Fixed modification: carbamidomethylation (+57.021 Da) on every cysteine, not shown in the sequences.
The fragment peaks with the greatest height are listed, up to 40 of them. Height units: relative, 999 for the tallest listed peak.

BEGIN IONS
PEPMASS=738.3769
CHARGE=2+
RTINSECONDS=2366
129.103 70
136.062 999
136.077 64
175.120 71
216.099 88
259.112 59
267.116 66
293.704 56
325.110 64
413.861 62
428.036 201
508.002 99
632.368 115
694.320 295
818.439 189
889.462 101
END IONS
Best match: TNGSLNAGEATTALR
Conf.: good
Runners-up: nothing close
Formula: C59H102N20O24
Theoretical neutral mass: 1474.7376 Da
Explained intensity: 18%
Observed mass: 1474.739 Da
Annotation: 175.120 [y1], 632.368 [y6], 818.439 [y8], 216.099 [b2]

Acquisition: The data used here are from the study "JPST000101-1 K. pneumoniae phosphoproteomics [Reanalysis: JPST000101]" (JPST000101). Taxon: Klebsiella pneumoniae. Experimental condition: extract: phosphopeptide enrichment. enzyme=trypsin. MS instrument: TripleTOF 5600.